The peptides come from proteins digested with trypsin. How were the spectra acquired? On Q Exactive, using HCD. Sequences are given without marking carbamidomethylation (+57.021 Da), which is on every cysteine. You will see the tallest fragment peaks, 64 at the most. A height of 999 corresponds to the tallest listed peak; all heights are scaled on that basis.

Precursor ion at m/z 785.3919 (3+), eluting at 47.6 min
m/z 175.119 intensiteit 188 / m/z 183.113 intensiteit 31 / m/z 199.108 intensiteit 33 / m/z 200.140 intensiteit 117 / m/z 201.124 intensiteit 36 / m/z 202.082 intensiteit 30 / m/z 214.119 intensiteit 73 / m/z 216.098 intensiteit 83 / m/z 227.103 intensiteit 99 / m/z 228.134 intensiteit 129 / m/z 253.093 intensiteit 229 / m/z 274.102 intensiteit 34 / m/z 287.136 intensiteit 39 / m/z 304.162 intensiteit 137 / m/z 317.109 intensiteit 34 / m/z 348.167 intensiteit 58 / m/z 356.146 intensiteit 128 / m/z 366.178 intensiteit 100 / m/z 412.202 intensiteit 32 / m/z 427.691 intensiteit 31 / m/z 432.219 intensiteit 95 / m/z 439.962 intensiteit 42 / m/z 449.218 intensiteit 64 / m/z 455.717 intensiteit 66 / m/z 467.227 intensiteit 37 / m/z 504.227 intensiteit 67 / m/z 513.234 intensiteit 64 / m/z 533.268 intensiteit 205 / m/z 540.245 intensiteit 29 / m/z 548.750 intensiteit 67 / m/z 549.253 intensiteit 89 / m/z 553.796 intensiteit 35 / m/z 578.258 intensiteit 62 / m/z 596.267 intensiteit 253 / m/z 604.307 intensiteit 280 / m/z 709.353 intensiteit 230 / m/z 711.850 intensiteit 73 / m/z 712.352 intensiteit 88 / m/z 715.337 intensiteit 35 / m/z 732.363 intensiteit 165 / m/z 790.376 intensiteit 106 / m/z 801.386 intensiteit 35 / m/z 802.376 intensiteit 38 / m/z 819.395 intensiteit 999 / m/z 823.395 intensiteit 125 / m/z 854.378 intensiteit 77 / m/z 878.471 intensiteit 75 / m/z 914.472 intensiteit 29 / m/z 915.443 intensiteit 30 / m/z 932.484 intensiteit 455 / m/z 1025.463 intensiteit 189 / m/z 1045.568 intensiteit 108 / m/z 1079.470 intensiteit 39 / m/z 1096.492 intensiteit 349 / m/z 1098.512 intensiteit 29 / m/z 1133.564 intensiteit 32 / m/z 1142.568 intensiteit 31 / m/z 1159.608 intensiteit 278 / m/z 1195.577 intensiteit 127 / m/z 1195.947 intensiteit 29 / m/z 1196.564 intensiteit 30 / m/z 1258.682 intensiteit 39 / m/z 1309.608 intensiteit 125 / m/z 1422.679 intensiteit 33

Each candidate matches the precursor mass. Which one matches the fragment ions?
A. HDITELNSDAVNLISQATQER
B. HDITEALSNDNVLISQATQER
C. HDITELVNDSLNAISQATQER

A = HDITELNSDAVNLISQATQER. Per candidate, the matched b and y ions number 27 for A, 19 for B and 16 for C.

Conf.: 0.99
Peak assignments:
y1	175.119
int IS-H2O	183.113
int LN-CO	200.140
int IS	201.124
int NS	202.082
int VN	214.119
int SQ	216.098
int LN	228.134
b2	253.093
int SDA	274.102
y2-NH3	287.136
y2	304.162
int NSD	317.109
b3-H2O	348.167
b3	366.178
b7(2+)	412.202
y3	432.219
b4-H2O	449.218
b8(2+)	455.717
b4	467.227
b9-H2O(2+)	504.227
b9(2+)	513.234
y4	533.268
b10(2+)	548.750
b10(2+) M+1	549.253
b5-H2O	578.258
b5	596.267
y5	604.307
b6	709.353
b13(2+)	711.850
b13(2+) M+1	712.352
y6-NH3	715.337
y6	732.363
y7-H2O	801.386
y7-NH3	802.376
y7	819.395
b7	823.395
y8-H2O	914.472
y8-NH3	915.443
y8	932.484
b9	1025.463
y9	1045.568
b10-NH3	1079.470
b10	1096.492
y10-NH3	1142.568
y10	1159.608
b11	1195.577
y11	1258.682
b12	1309.608
b13	1422.679